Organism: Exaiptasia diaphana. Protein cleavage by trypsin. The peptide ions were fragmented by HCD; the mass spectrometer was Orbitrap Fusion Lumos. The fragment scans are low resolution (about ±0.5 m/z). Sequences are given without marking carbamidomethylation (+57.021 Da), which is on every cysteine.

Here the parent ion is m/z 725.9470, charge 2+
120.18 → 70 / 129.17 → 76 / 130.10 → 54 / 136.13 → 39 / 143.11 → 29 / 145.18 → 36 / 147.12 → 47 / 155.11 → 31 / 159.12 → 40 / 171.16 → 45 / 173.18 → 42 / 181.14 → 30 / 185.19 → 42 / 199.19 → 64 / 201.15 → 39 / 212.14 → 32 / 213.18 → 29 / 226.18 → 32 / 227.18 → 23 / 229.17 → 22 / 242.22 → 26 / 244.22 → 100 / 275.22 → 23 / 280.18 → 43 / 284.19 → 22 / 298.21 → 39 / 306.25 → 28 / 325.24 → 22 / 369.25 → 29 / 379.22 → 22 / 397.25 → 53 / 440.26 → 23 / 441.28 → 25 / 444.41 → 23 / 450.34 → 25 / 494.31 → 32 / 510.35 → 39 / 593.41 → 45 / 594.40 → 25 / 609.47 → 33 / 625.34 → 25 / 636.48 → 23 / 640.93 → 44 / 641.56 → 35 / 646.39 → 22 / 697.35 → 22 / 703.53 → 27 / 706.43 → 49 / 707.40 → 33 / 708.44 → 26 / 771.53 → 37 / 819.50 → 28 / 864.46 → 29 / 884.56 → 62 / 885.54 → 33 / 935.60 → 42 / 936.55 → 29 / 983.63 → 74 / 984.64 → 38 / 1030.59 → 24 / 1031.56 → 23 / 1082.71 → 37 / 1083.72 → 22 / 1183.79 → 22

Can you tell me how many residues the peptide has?
It contains 14 residues.

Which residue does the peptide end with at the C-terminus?
K, lysine.

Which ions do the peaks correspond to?
y1 = 147.12, y2 = 244.22, y4 = 444.41, y7 = 771.53, y8 = 884.56, y9 = 983.63, y10 = 1082.71, y11 = 1183.79, y12++ = 640.93, b2 = 171.16, b4 = 369.25, y1-H2O = 129.17, y2-H2O = 226.18, b5-H2O = 450.34, a2 = 143.11, a5 = 440.26, y8 M+1 = 885.54, y9 M+1 = 984.64, y10 M+1 = 1083.72

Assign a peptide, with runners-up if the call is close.
VAPTVVLDVISIPK
Assignment confidence: high, 99%

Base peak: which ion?
The peak at m/z 244.22 is the ion y2, which here means the last 2 residues (PK), charge 1+.

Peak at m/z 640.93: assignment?
That peak, m/z 640.93, is y12++: the last 12 residues (PTVVLDVISIPK), charge 2+.

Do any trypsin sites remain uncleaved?
There are none.